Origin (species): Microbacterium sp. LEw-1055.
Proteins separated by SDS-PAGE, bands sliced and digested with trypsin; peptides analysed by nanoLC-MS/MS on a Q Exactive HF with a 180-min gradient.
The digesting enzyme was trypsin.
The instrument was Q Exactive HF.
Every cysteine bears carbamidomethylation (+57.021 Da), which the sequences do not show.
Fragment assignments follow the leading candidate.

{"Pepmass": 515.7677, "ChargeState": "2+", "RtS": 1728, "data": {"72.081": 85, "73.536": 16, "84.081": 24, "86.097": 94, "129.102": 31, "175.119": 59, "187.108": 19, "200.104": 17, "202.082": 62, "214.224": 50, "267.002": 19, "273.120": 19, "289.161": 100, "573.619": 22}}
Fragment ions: 289.16 y2, 86.10 Imm-L/I, 202.08 b2, 175.12 y1, 273.12 b3, 200.10 internal AQ
Putative IDs: {"SNAQLIDNR": "confident, 98%"}
Modifications: none
Explained intensity: 57%
Cleavages seen: 4 of 8
Neutral mass: 1029.521 Da